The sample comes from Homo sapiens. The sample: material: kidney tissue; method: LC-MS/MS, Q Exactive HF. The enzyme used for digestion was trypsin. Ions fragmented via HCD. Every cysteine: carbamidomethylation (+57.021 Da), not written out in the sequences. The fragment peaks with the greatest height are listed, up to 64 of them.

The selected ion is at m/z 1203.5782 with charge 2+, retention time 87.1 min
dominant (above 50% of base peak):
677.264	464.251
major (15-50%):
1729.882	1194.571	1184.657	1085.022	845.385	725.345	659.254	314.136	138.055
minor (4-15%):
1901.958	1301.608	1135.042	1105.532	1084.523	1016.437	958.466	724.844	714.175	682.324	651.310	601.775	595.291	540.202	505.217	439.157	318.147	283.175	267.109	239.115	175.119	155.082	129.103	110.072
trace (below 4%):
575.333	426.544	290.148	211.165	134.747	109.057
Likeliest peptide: HTHEGDPLESVVFIYSMPGYK
ID confidence: 0.99
Other possibilities: none
Modifications: none
Calculated monoisotopic mass: 2405.1362 Da
Matched intensity: 74%
Bond coverage: 12 of 20
From protein: Twinfilin-2 (TWF2, Q6IBS0)
Residues: 243-263
Species: Homo sapiens
Observed mass: 2405.142 Da
Marked peaks: 110.072 = Imm-H, 129.103 = y1-H2O, 155.082 = internal PG, 239.115 = b2, 267.109 = internal HE, 318.147 = internal PGY, 439.157 = internal HEGD, 464.251 = y4, 505.217 = b4, 595.291 = y5, 601.775 = b11++, 651.310 = b12++, 659.254 = b6-H2O, 677.264 = b6, 682.324 = y6, 724.844 = b13++, 845.385 = y7, 958.466 = y8, 1016.437 = b9, 1084.523 = y19++, 1105.532 = y9, 1135.042 = y20++, 1194.571 = precursor-H2O++, 1301.608 = b12, 1729.882 = y15, 1901.958 = y17